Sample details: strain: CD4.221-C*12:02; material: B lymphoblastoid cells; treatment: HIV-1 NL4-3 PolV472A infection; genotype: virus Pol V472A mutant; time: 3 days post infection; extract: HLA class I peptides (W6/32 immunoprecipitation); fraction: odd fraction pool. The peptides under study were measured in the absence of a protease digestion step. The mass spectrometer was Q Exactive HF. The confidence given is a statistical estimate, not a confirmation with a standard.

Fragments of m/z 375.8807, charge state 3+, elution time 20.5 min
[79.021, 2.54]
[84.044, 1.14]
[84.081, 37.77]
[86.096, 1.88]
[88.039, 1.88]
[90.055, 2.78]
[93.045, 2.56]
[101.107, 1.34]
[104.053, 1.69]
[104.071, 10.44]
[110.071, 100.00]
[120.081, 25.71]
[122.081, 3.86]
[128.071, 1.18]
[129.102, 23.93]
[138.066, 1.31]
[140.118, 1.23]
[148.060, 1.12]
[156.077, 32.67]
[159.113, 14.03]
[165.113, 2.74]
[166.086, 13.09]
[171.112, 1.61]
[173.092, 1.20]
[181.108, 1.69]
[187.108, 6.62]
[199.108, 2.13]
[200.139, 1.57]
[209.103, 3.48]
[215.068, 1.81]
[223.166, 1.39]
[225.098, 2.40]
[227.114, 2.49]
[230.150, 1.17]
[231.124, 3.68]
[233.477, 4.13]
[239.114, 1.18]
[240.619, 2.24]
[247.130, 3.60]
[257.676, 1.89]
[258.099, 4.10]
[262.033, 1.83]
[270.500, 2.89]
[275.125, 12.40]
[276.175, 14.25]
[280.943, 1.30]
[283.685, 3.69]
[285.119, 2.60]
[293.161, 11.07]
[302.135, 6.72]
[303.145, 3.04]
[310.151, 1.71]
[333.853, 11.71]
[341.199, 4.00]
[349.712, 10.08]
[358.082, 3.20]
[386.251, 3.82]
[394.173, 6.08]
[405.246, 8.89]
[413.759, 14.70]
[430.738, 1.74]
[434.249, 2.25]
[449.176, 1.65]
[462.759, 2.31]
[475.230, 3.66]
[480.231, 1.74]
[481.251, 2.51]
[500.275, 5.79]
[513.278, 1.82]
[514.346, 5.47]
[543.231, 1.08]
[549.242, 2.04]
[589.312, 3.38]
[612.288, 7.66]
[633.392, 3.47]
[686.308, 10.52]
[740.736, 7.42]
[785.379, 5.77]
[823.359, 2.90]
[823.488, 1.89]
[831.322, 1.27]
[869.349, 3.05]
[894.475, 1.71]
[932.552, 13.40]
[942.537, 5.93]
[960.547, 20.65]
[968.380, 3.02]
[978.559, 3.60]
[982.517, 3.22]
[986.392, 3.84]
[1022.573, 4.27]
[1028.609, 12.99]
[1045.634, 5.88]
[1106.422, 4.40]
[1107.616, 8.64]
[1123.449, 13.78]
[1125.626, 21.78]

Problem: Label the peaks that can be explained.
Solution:
* 166.086 = y1 +F
* 303.145 = y2 +H
* 475.230 = y4 +TA
* 612.288 = y5 +H
* 386.251 = b3 +RTK
* 514.346 = b4 +K
* 257.676 = b4 2+
* 823.488 = b7 +HTA
* 960.547 = b8 +H
* 633.392 = b5-H2O
* 942.537 = b8-H2O
* 932.552 = a8
* 1125.626 = precursor
* 310.151 = internal-HTA
* 84.081 = imm K-NH3
* 101.107 = imm K
* 110.071 = imm H
* 120.081 = imm F

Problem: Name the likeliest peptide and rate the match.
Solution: RTKKHTAHF
Probability: 0.99
Next best: nothing close

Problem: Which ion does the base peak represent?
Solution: m/z 110.071 is labelled imm H, which refers to the immonium ion of histidine.

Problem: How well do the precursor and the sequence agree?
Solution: The expected m/z is 375.8807, making the error 0.0 ppm.

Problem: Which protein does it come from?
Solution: Coagulation factor VIII (F8, P00451, Homo sapiens), residues 1279 to 1287.